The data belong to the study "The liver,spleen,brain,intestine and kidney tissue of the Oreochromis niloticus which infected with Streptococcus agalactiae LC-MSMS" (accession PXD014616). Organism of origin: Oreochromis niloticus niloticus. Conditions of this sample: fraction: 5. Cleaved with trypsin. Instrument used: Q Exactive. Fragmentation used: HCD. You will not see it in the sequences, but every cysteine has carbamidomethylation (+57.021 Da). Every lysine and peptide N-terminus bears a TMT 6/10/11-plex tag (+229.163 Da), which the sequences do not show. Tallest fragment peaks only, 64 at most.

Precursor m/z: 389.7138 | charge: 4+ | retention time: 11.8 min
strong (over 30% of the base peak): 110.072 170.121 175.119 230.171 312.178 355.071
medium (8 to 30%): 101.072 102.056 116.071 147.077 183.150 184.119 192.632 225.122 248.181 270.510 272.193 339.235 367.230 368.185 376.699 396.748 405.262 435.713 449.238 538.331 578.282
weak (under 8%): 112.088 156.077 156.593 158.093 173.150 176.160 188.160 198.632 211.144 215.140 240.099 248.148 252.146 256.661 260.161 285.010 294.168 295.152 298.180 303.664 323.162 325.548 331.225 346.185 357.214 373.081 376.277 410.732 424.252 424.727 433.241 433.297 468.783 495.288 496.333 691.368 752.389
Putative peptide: HQQELLEHHR 0.99
Elemental formula: C64[13C]4H107N22[15N]O19
Theoretical neutral mass: 1554.8218 Da
Precursor error: +2.7 ppm
Matched intensity: 55%
Bonds covered: 8 of 9
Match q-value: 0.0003
Protein match: Histone deacetylase (HDAC4, I3J9U5)
Organism: Oreochromis niloticus
Order not shown by the fragments: Q3-E4
What each peak is: 101.072 imm Q | 102.056 imm E | 110.072 imm H | 112.088 imm R-NH3 | 156.593 y2++ | 158.093 y1-NH3 | 175.119 y1 | 184.119 b1++ | 225.122 y3++ | 230.171 intact tag | 248.148 b2++ | 294.168 y2-H2O | 295.152 y2-NH3 | 303.664 b3-NH3++ | 312.178 y2 | 339.235 a1 | 346.185 y5++ | 367.230 b1 | 368.185 b4-NH3++ | 376.699 b4++ | 424.727 b5-NH3++ | 433.241 b5++ | 449.238 y3 | 495.288 b2 | 578.282 y4 | 691.368 y5 | 752.389 b4